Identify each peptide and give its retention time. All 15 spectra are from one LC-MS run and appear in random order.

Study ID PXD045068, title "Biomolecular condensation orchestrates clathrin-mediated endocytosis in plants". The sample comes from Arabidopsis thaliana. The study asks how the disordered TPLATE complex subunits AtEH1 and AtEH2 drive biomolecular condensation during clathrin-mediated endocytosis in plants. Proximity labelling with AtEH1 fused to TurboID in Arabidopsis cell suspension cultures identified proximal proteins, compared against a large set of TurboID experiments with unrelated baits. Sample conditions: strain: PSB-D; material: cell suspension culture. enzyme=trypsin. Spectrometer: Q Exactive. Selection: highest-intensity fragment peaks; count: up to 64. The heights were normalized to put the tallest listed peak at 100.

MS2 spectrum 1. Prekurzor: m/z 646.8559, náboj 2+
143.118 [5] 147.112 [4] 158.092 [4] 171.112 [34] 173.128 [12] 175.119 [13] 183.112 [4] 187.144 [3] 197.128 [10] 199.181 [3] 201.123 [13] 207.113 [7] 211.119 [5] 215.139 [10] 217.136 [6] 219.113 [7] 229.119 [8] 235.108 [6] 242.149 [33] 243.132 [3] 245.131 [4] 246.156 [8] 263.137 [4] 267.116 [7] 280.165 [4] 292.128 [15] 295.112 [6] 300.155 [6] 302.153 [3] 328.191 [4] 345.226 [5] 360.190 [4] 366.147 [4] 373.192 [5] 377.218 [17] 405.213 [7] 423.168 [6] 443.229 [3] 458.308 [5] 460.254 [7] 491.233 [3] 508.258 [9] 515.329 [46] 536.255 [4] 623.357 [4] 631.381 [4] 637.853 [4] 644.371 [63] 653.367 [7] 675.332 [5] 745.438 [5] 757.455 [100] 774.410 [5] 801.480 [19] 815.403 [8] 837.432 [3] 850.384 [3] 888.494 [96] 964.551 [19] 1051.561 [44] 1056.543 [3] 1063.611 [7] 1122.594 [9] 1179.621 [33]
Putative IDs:
  LGAYMLEGLVAR - high
Fragment ions: 143.118 = a2+; 158.092 = y1-NH3+; 171.112 = b2+; 175.119 = y1+; 207.113 = AY-CO internal; 215.139 = LE-CO internal; 217.136 = ML-CO internal; 235.108 = AY internal; 242.149 = b3+; 243.132 = LE internal; 245.131 = ML internal; 246.156 = y2+; 267.116 = YM-CO internal; 292.128 = GAY internal; 295.112 = YM internal; 300.155 = LEG internal; 345.226 = y3+; 366.147 = AYM internal; 377.218 = a4+; 405.213 = b4+; 423.168 = GAYM internal; 458.308 = y4+; 508.258 = a5+; 515.329 = y5+; 536.255 = b5+; 637.853 = parent-H2O++; 644.371 = y6+; 757.455 = y7+; 888.494 = y8+; 1051.561 = y9+; 1122.594 = y10+; 1179.621 = y11+
Eluted at 40.2 min

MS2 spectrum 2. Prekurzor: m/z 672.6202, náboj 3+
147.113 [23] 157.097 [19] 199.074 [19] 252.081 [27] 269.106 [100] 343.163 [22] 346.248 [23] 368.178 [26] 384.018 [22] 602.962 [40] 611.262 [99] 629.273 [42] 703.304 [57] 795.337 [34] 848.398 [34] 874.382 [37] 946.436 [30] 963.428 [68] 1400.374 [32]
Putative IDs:
  MHVNEPSEEDEDEEAKK - high
Fragment ions: 147.113 = y1+; 269.106 = b2+; 343.163 = VNE internal; 346.248 = y3+; 368.178 = b3+; 611.262 = b5+; 703.304 = y12++; 795.337 = b7+; 848.398 = y7+; 874.382 = y15++; 963.428 = y8+
Eluted at 21.3 min

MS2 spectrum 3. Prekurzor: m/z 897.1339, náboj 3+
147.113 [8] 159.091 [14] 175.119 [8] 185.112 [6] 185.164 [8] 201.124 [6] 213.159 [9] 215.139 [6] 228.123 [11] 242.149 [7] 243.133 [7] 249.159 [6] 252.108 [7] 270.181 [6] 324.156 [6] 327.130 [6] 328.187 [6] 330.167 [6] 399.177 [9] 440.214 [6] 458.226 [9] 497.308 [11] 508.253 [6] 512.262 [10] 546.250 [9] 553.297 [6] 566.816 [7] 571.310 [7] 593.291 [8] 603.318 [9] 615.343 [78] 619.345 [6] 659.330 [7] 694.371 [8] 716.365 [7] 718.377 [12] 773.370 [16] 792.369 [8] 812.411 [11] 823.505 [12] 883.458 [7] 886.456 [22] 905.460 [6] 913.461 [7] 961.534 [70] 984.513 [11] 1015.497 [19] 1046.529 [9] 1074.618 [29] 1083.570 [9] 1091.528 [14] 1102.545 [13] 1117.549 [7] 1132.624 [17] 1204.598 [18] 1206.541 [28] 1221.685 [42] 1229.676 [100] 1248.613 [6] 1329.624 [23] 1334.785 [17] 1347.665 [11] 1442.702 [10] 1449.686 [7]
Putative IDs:
  NHFIFNIESTGSLPPEVLFTEAVK - high
Fragment ions: 147.113 = y1+; 185.164 = VL-CO internal; 201.124 = SL internal; 213.159 = VL internal; 215.139 = IE-CO internal; 243.133 = IE internal; 252.108 = b2+; 324.156 = PPE internal; 330.167 = b5++; 399.177 = b3+; 508.253 = b8++; 512.262 = b4+; 566.816 = y10++; 593.291 = b10-H2O++; 615.343 = y11++; 659.330 = b5+; 694.371 = y6+; 773.370 = b6+; 886.456 = b7+; 1015.497 = b8+; 1132.624 = y10+; 1229.676 = y11+; 1329.624 = b12-H2O+; 1442.702 = b13-H2O+
Eluted at 46.8 min

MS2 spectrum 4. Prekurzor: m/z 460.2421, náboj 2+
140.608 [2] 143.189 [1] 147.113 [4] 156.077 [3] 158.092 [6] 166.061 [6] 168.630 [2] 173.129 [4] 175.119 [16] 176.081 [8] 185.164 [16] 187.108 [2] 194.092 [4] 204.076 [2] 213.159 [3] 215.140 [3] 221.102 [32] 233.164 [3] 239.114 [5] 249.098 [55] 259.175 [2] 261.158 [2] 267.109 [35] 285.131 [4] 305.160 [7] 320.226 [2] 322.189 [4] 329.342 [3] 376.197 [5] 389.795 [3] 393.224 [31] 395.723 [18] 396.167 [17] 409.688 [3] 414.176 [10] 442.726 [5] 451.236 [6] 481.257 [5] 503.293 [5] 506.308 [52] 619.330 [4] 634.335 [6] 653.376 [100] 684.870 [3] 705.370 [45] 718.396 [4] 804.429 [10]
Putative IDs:
  EHFIAFR - high
Fragment ions: 158.092 = y1-NH3+; 175.119 = y1+; 233.164 = FI-CO internal; 239.114 = a2+; 249.098 = b2-H2O+; 261.158 = FI internal; 267.109 = b2+; 305.160 = y2-NH3+; 322.189 = y2+; 376.197 = y3-NH3+; 393.224 = y3+; 395.723 = y6++; 396.167 = b3-H2O+; 414.176 = b3+; 451.236 = parent-H2O++; 506.308 = y4+; 653.376 = y5+
Eluted at 26.2 min

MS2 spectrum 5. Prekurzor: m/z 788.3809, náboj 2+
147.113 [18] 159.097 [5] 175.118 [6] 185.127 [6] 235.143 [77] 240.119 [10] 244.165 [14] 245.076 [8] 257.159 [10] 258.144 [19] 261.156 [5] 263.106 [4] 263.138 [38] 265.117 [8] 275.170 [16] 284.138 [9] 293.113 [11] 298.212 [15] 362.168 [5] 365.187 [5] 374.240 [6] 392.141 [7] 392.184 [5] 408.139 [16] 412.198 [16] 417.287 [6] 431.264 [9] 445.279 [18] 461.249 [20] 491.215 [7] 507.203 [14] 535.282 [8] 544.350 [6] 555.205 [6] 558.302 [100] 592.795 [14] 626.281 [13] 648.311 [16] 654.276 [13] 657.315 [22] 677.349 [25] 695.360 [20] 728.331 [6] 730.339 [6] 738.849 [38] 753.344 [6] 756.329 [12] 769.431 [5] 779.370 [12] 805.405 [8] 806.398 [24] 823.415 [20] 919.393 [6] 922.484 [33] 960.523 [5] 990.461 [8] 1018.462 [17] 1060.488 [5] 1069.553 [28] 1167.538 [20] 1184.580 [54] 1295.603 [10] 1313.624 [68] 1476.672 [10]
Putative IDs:
  VYEDFVQHPWQK - high
Fragment ions: 147.113 = y1+; 235.143 = a2+; 245.076 = ED internal; 257.159 = y2-H2O+; 258.144 = y2-NH3+; 263.138 = b2+; 265.117 = YE-CO internal; 275.170 = y2+; 284.138 = PW internal; 293.113 = YE internal; 362.168 = DFV internal; 392.141 = EDF internal; 392.184 = b3+; 408.139 = YED internal; 412.198 = PWQ internal; 461.249 = y3+; 491.215 = EDFV internal; 507.203 = b4+; 535.282 = y8++; 555.205 = YEDF internal; 558.302 = y4+; 592.795 = y9++; 626.281 = a5+; 648.311 = y10-H2O++; 654.276 = b5+; 657.315 = y10++; 695.360 = y5+; 730.339 = y11-NH3++; 738.849 = y11++; 753.344 = b6+; 779.370 = parent-H2O++; 806.398 = y6-NH3+; 823.415 = y6+; 922.484 = y7+; 990.461 = a8+; 1018.462 = b8+; 1069.553 = y8+; 1184.580 = y9+; 1295.603 = y10-H2O+; 1313.624 = y10+; 1476.672 = y11+
Eluted at 30.5 min

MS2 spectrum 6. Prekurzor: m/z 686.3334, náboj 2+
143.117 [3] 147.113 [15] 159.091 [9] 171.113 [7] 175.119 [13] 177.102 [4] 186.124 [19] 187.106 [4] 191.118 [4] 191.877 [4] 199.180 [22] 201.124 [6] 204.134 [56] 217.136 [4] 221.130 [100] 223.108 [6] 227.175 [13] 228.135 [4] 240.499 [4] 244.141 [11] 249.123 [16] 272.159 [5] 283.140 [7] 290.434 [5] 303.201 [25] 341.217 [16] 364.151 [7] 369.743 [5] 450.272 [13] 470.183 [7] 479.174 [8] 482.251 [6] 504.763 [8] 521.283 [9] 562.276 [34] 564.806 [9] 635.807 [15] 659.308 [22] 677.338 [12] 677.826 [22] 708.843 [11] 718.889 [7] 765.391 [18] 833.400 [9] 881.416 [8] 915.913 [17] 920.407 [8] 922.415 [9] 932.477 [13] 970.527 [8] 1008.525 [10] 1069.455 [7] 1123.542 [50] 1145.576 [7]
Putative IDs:
  TFDDKEWFVGK - high
Fragment ions: 147.113 = y1+; 159.091 = W immonium; 186.124 = y2-H2O+; 187.106 = y2-NH3+; 204.134 = y2+; 221.130 = a2+; 249.123 = b2+; 303.201 = y3+; 364.151 = b3+; 450.272 = y4+; 479.174 = b4+; 504.763 = y8++; 562.276 = y9++; 635.807 = y10++; 677.338 = parent-H2O++; 677.826 = parent-NH3++; 765.391 = y6+; 1008.525 = y8+; 1069.455 = b8+; 1123.542 = y9+
Eluted at 32.4 min

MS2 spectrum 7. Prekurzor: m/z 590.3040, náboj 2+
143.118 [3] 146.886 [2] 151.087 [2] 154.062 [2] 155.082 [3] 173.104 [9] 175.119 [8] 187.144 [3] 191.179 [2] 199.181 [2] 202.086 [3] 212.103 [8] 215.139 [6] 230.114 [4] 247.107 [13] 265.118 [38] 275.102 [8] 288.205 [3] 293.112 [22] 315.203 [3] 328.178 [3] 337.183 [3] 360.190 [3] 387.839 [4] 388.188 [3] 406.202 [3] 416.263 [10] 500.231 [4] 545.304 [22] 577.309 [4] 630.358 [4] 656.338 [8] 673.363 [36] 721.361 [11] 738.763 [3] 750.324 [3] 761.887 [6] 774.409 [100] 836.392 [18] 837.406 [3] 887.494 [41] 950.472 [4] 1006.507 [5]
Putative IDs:
  EYITQEQLR - high
Fragment ions: 175.119 = y1+; 187.144 = IT-CO internal; 212.103 = TQ-H2O internal; 215.139 = IT internal; 230.114 = TQ internal; 265.118 = a2+; 275.102 = b2-H2O+; 288.205 = y2+; 293.112 = b2+; 328.178 = y5-H2O++; 337.183 = y5++; 388.188 = b3-H2O+; 406.202 = b3+; 416.263 = y3+; 545.304 = y4+; 656.338 = y5-NH3+; 673.363 = y5+; 774.409 = y6+; 887.494 = y7+
Eluted at 25.4 min

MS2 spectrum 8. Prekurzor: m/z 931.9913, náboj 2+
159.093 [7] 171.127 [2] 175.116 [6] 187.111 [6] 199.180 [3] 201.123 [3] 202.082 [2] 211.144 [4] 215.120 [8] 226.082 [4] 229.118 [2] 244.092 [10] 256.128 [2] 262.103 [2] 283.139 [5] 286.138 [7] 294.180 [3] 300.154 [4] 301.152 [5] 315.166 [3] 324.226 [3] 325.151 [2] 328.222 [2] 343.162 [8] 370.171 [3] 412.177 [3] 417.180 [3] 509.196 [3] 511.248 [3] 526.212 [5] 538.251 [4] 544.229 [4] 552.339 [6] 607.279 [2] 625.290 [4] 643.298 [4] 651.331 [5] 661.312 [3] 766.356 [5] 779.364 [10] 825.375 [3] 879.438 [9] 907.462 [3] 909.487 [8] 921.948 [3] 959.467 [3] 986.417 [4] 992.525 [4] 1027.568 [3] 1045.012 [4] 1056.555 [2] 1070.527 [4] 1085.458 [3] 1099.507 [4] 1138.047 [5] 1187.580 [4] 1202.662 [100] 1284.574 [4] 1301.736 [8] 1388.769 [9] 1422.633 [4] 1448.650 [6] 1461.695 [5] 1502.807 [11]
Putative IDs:
  SSSVNSVPLILDIEDFK - high
Fragment ions: 201.123 = LD-CO internal; 202.082 = NS internal; 211.144 = PL internal; 229.118 = LD internal; 244.092 = b3-H2O+; 262.103 = b3+; 283.139 = SVN-H2O internal; 294.180 = y2+; 301.152 = SVN internal; 324.226 = PLI internal; 343.162 = b4-H2O+; 538.251 = y4+; 544.229 = b6-H2O+; 552.339 = PLILD internal; 643.298 = b7-H2O+; 651.331 = y5+; 661.312 = b7+; 766.356 = y6+; 879.438 = y7+; 992.525 = y8+; 1202.662 = y10+; 1301.736 = y11+; 1388.769 = y12+; 1502.807 = y13+
Eluted at 46.5 min

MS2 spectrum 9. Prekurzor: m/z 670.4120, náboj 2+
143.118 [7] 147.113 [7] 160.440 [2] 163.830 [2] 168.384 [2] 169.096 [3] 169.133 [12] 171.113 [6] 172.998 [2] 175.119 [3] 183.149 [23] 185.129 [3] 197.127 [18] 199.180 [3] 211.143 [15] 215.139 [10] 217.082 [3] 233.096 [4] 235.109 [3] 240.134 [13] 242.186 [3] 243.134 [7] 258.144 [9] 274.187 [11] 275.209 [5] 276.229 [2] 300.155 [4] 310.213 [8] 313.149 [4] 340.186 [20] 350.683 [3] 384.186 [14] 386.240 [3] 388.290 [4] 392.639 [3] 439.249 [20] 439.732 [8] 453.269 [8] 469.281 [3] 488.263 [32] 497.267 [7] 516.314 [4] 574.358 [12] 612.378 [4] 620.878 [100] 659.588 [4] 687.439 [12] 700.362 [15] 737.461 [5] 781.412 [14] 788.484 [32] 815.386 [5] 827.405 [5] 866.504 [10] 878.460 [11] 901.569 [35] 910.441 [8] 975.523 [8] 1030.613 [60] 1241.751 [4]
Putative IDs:
  VPIEITIGELKK - high
Fragment ions: 143.118 = IG-CO internal; 147.113 = y1+; 169.133 = a2+; 171.113 = IG internal; 183.149 = PI-CO internal; 197.127 = b2+; 211.143 = PI internal; 215.139 = IT internal; 242.186 = LK internal; 243.134 = IE internal; 275.209 = y2+; 300.155 = IGE internal; 310.213 = b3+; 340.186 = PIE internal; 386.240 = y7-NH3++; 388.290 = y3+; 439.249 = b4+; 453.269 = PIEI internal; 574.358 = y5+; 620.878 = y11++; 687.439 = y6+; 788.484 = y7+; 901.569 = y8+; 1030.613 = y9+
Eluted at 34.4 min

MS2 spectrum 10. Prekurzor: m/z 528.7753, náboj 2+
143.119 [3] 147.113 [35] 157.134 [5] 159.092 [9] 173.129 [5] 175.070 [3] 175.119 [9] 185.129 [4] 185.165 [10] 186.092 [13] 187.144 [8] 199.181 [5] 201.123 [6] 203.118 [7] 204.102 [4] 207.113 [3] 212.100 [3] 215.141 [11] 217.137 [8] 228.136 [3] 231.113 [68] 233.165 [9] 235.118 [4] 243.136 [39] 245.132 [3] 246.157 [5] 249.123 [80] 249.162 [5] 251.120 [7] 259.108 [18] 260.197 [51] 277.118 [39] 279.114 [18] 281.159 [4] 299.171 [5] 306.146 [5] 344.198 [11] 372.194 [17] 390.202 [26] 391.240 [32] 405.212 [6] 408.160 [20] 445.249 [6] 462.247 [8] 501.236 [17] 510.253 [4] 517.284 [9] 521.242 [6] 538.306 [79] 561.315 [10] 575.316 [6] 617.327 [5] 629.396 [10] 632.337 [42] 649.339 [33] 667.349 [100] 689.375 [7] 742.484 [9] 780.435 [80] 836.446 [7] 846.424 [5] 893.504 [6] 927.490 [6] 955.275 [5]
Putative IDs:
  EFLEFMLK - high
Fragment ions: 147.113 = y1+; 215.141 = LE-CO internal; 217.137 = ML-CO internal; 243.136 = LE internal; 245.132 = ML internal; 249.123 = a2+; 251.120 = FM-CO internal; 259.108 = b2-H2O+; 260.197 = y2+; 277.118 = b2+; 279.114 = FM internal; 372.194 = b3-H2O+; 390.202 = b3+; 391.240 = y3+; 408.160 = EFM internal; 501.236 = b4-H2O+; 521.242 = LEFM internal; 538.306 = y4+; 649.339 = y5-H2O+; 667.349 = y5+; 780.435 = y6+
Eluted at 41.1 min

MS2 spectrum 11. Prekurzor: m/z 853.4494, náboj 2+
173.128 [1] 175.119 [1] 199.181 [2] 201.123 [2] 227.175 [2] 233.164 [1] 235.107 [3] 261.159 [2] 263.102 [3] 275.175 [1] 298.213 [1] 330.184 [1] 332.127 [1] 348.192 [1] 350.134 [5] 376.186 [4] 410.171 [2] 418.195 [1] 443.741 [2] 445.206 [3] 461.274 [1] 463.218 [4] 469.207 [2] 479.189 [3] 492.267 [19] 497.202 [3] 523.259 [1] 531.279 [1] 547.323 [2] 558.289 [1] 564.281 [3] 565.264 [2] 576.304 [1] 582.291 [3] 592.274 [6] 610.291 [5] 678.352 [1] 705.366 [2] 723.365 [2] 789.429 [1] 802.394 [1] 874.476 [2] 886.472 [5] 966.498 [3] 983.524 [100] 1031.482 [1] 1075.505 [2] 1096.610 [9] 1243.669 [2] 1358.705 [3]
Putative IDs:
  LSFDFLPPNQATLSR - high
Fragment ions: 173.128 = a2+; 175.119 = y1+; 201.123 = b2+; 233.164 = FL-CO internal; 235.107 = SF internal; 261.159 = FL internal; 263.102 = FD internal; 330.184 = b3-H2O+; 332.127 = SFD-H2O internal; 348.192 = b3+; 350.134 = SFD internal; 376.186 = DFL internal; 410.171 = FDF internal; 443.741 = y8++; 445.206 = b4-H2O+; 463.218 = b4+; 492.267 = y9++; 497.202 = SFDF internal; 523.259 = FDFL internal; 547.323 = y5+; 582.291 = a5+; 592.274 = b5-H2O+; 610.291 = b5+; 705.366 = b6-H2O+; 723.365 = b6+; 789.429 = y7+; 886.472 = y8+; 966.498 = y9-NH3+; 983.524 = y9+; 1096.610 = y10+; 1243.669 = y11+; 1358.705 = y12+
Eluted at 41.8 min

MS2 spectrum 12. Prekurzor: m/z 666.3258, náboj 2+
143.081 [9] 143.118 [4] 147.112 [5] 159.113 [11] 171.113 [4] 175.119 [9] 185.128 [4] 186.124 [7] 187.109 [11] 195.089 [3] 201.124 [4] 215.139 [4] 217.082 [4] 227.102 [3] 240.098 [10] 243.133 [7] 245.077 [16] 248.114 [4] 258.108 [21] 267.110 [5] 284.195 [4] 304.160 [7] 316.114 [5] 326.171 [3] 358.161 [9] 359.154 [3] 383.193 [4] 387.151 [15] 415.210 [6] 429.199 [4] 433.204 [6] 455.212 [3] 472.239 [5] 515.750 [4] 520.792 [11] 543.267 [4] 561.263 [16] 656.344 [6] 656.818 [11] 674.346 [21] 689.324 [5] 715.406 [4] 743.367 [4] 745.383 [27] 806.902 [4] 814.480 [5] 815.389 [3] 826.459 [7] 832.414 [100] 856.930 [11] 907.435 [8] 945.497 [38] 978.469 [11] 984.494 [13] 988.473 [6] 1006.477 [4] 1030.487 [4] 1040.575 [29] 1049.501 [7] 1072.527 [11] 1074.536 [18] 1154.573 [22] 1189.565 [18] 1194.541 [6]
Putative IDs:
  AADELSALQEER - high
Fragment ions: 143.081 = b2+; 175.119 = y1+; 185.128 = AL internal; 201.124 = LS internal; 215.139 = EL-CO internal; 217.082 = DE-CO internal; 240.098 = b3-H2O+; 243.133 = EL internal; 245.077 = DE internal; 258.108 = b3+; 304.160 = y2+; 316.114 = ADE internal; 358.161 = DEL internal; 359.154 = a4+; 387.151 = b4+; 429.199 = ADEL internal; 433.204 = y3+; 561.263 = y4+; 674.346 = y5+; 745.383 = y6+; 815.389 = y7-NH3+; 832.414 = y7+; 945.497 = y8+; 1074.536 = y9+; 1189.565 = y10+
Eluted at 28.3 min

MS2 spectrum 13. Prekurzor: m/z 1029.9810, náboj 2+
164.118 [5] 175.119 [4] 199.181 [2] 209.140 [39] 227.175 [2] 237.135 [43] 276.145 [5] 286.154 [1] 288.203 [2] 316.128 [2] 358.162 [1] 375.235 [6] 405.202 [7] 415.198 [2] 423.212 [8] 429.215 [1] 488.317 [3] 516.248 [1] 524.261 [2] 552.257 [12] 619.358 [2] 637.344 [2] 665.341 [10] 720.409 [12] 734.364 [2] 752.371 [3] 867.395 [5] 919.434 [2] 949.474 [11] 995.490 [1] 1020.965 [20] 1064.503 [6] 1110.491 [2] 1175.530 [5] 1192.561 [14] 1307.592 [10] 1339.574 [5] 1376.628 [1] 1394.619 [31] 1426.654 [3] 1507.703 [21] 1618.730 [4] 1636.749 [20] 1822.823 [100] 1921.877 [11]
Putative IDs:
  HVWELSDQDNDTMLSLR - high
Fragment ions: 175.119 = y1+; 209.140 = a2+; 237.135 = b2+; 286.154 = VW internal; 288.203 = y2+; 316.128 = WE internal; 375.235 = y3+; 405.202 = b3-H2O+; 415.198 = VWE internal; 423.212 = b3+; 429.215 = WEL internal; 488.317 = y4+; 516.248 = WELS internal; 524.261 = a4+; 552.257 = b4+; 619.358 = y5+; 637.344 = a5+; 665.341 = b5+; 720.409 = y6+; 734.364 = b6-H2O+; 752.371 = b6+; 867.395 = b7+; 949.474 = y8+; 1020.965 = parent-H2O++; 1064.503 = y9+; 1110.491 = b9+; 1175.530 = y10-NH3+; 1192.561 = y10+; 1307.592 = y11+; 1394.619 = y12+; 1507.703 = y13+; 1618.730 = y14-H2O+; 1636.749 = y14+; 1822.823 = y15+; 1921.877 = y16+
Eluted at 36.9 min

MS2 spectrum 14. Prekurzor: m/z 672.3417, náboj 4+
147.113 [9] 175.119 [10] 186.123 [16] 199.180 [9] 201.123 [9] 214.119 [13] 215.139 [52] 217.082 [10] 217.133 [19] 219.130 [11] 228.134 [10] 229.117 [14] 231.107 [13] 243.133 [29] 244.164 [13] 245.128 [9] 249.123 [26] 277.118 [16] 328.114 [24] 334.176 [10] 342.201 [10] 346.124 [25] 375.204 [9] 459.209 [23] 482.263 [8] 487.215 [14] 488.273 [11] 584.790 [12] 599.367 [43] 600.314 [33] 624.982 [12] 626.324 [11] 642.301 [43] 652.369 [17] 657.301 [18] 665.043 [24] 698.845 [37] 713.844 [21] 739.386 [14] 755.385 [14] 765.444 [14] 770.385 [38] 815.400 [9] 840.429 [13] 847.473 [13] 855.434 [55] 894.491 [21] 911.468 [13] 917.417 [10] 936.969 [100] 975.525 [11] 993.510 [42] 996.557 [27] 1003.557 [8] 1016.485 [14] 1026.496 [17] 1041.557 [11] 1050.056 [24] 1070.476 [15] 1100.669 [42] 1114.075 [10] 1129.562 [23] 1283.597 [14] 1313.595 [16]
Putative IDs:
  LEDTELIYGILIDKDMSHPQMPK - high
Fragment ions: 147.113 = y1+; 201.123 = ID-CO internal; 215.139 = a2+; 217.082 = DT internal; 229.117 = ID internal; 243.133 = b2+; 244.164 = y2+; 328.114 = EDT-H2O internal; 334.176 = IYG internal; 342.201 = LID internal; 346.124 = EDT internal; 375.204 = y3+; 459.209 = b4+; 600.314 = y5+; 624.982 = y16+++; 657.301 = y11++; 713.844 = y12++; 770.385 = y13++; 855.434 = y15++; 936.969 = y16++; 993.510 = y17++; 1016.485 = b9-H2O+; 1050.056 = y18++; 1070.476 = y9+; 1313.595 = y11+
Eluted at 44.5 min

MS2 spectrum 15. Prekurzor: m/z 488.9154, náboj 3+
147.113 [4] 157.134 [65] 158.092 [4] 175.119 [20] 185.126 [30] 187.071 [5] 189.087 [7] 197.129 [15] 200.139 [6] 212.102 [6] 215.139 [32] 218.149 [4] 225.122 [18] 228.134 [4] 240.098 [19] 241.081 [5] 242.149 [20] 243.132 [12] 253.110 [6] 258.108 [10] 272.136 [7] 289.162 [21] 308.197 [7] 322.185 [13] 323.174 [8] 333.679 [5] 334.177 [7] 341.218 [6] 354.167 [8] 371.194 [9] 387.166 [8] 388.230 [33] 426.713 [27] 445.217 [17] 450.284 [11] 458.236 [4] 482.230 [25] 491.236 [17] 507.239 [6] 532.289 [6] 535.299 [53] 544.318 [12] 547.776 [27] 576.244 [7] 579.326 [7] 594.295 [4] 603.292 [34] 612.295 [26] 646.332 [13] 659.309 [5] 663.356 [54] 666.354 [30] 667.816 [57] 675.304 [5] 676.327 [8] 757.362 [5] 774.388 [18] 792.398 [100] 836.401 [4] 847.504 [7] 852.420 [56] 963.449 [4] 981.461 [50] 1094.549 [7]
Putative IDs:
  LQELEGESEKFR - high
Fragment ions: 158.092 = y1-NH3+; 175.119 = y1+; 187.071 = EG internal; 215.139 = EL-CO internal; 225.122 = b2-NH3+; 240.098 = QE-H2O internal; 242.149 = b2+; 243.132 = EL internal; 258.108 = QE internal; 322.185 = y2+; 333.679 = y5++; 354.167 = b3-NH3+; 371.194 = b3+; 426.713 = y7++; 450.284 = y3+; 482.230 = y8-H2O++; 491.236 = y8++; 547.776 = y9++; 579.326 = y4+; 603.292 = y10-H2O++; 612.295 = y10++; 666.354 = y5+; 667.816 = y11-NH3++; 676.327 = y11++; 852.420 = y7+; 963.449 = y8-H2O+; 981.461 = y8+; 1094.549 = y9+
Eluted at 25.7 min